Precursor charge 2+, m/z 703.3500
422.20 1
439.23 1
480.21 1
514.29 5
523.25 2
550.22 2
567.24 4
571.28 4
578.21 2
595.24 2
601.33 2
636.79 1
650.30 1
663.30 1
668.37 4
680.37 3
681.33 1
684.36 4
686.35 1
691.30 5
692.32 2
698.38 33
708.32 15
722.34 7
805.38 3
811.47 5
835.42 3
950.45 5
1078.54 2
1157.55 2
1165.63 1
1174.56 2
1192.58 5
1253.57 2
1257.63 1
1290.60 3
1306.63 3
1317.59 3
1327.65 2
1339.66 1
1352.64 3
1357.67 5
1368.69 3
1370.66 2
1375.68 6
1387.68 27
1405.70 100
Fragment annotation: 514.29 y4 | 601.33 y5 | 698.38 y6 | 811.47 y7 | 950.45 y8 | 1078.54 y9 | 1192.58 y10 | 1306.63 y11 | 595.24 b5 | 708.32 b6 | 805.38 b7 | 680.37 y6-H2O | 439.23 b4-NH3 | 578.21 b5-NH3 | 691.30 b6-NH3 | 567.24 a5 | 1405.70 parent
ID: VNNKDLPSPIER with an aluminium ion in place of three protons (+23.958 Da) (unlocalised) (fairly confident)
Measured neutral mass: 1404.685 Da

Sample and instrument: The analysed material came from Rattus norvegicus. The sample: material: mesenteric artery; extract: anti-acetylated tubulin immunoprecipitation, trypsin and Glu-C digest. The proteins underwent trypsin digestion. For these measurements the instrument was timsTOF Pro. Peaks come from MaxQuant's processed lists, in which most multiply charged fragments are given as 1+.